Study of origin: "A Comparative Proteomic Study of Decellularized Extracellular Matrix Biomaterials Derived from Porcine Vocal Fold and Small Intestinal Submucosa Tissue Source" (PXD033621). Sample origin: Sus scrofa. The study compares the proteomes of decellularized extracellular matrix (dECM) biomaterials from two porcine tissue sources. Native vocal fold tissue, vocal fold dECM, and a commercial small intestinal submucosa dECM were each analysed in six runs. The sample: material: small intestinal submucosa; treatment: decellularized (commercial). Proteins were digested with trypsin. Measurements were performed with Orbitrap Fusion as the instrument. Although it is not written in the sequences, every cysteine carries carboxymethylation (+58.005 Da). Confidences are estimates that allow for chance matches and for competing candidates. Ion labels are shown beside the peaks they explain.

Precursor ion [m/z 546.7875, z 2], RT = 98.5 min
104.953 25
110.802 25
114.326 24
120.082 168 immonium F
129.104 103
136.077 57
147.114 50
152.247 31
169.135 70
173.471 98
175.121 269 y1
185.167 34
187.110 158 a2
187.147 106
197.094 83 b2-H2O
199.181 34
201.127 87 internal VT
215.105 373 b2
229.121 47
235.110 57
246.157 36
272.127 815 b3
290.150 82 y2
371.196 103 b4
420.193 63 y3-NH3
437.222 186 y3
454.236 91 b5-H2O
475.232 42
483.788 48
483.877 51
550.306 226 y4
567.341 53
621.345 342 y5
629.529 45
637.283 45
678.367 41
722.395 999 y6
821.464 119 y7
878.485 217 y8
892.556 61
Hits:
* [Formyl]-SVGVTALFDR - 70%
* S[Formyl]VGVTALFDR - 15%